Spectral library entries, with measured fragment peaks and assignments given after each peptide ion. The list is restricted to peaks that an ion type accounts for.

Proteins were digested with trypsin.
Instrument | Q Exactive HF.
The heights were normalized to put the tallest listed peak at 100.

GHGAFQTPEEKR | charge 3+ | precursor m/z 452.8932
120.081: 80 imm. F
129.066: 14 internal GA
167.093: 27 a2
175.119: 79 y1
195.088: 59 b2
199.107: 24 internal TP
252.108: 31 b3
303.213: 38 y2
323.145: 32 b4
432.255: 21 y3
442.215: 16 a5
470.214: 40 b5
561.298: 38 y4
658.351: 100 y5
759.395: 15 y6
Confidence: secure

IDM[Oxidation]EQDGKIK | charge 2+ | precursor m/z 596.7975
129.103: 100 y1-H2O
130.086: 31 y1-NH3
147.113: 30 y1
186.123: 16 internal GK
201.123: 15 a2
229.118: 20 b2
260.196: 32 y2
263.069: 21 internal DM[Oxidation]
445.314: 32 y4
560.342: 21 y5
671.367: 18 y6-NH3
688.402: 17 y6
817.438: 24 y7
1015.509: 24 y9-CH4SO
1079.495: 15 y9
Confidence: secure

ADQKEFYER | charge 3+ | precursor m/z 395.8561
120.081: 100 imm. F
136.076: 78 imm. Y
159.077: 12 a2
175.119: 65 y1
187.072: 11 b2
286.147: 10 y2-H2O
304.164: 18 y2
467.225: 17 y3
614.296: 19 y4
743.338: 29 y5
Confidence: secure

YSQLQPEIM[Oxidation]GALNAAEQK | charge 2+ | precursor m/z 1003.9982
129.065: 17 internal GA
129.102: 19 y1-H2O
136.076: 76 imm. Y
147.113: 9 y1
198.088: 9 internal SQ-H2O
199.108: 12 internal PE-CO
214.155: 19 internal QL-CO
216.097: 66 internal SQ
223.107: 18 a2
227.102: 32 internal PE
233.092: 10 b2-H2O
242.149: 49 internal QL
251.102: 16 b2
257.160: 14 y2-H2O
258.144: 20 y2-NH3
275.172: 16 y2
311.170: 10 internal SQL-H2O
329.181: 36 internal SQL
340.188: 22 internal PEI
361.150: 95 b3-H2O
370.208: 22 internal QLQ
379.160: 100 b3
386.207: 19 y3-H2O
404.214: 10 y3
457.239: 14 y4-H2O
464.250: 17 a4
474.235: 12 b4-H2O
475.251: 29 y4
487.222: 12 internal PEIM[Oxidation]
492.245: 55 b4
546.292: 22 y5
603.284: 11 b5-NH3
615.282: 17 internal PEIM[Oxidation]GA
620.306: 11 b5
660.330: 40 y6
773.413: 25 y7
844.450: 9 y8
901.475: 38 y9
1048.503: 16 y10
1049.502: 17 y10 M+1
1161.581: 11 y11
1323.687: 71 y13-CH4SO
1387.690: 44 y13
Confidence: secure

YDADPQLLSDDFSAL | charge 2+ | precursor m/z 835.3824
120.081: 78 imm. F
131.081: 19 internal SA-CO
132.102: 26 y1
136.076: 50 imm. Y
159.076: 18 internal SA
203.066: 11 internal SD
203.140: 21 y2
217.097: 11 internal FS-H2O
226.119: 100 internal PQ
235.108: 23 internal FS
251.101: 20 a2
279.098: 44 b2
318.093: 43 internal SDD
332.126: 16 b3-H2O
339.202: 74 internal PQL
341.148: 12 internal DPQ
350.134: 14 b3
452.285: 13 internal PQLL
465.159: 32 b4
654.347: 11 internal PQLLSD
690.272: 14 b6
803.356: 17 b7
Confidence: secure